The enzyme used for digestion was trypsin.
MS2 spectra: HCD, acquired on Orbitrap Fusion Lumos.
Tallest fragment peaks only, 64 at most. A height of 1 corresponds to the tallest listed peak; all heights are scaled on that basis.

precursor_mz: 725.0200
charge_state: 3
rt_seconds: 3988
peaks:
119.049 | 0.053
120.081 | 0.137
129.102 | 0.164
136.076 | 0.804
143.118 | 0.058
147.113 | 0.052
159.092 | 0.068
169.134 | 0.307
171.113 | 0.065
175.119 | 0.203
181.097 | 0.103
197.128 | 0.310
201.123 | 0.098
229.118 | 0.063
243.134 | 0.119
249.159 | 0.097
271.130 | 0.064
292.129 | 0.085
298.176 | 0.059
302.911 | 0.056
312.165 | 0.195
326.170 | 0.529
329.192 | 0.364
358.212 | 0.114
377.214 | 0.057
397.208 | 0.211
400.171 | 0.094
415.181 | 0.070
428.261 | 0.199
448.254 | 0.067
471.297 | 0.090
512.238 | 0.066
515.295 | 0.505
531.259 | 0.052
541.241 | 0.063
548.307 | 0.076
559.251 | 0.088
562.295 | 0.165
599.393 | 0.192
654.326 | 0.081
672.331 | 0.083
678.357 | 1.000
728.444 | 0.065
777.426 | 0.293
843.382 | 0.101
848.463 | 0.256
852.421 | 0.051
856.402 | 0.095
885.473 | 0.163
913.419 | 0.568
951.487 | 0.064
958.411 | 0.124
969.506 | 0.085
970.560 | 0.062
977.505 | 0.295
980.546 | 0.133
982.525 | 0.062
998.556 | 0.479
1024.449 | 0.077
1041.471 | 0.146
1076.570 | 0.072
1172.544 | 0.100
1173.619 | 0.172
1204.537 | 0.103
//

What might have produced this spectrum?
  SN[Deamidated]GWILPTVYQGMYNATTR 0.95

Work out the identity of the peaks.
136.076 immonium Y | 159.092 immonium W | 175.119 y1 | 298.176 internal-PTV | 377.214 y3 | 448.254 y4 | 512.238 y9-H2O^2 | 531.259 a5 | 541.241 b5-H2O | 559.251 b5 | 562.295 y5 | 654.326 b6-H2O | 672.331 b6 | 852.421 b8-H2O | 856.402 y7 | 913.419 y8 | 951.487 b9-H2O | 969.506 b9 | 1024.449 y9-NH3 | 1041.471 y9 | 1204.537 y10

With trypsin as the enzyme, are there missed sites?
No.

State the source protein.
Aflatoxin B1 aldehyde reductase member 2 (AKR7A2, O43488), residues 187 to 205.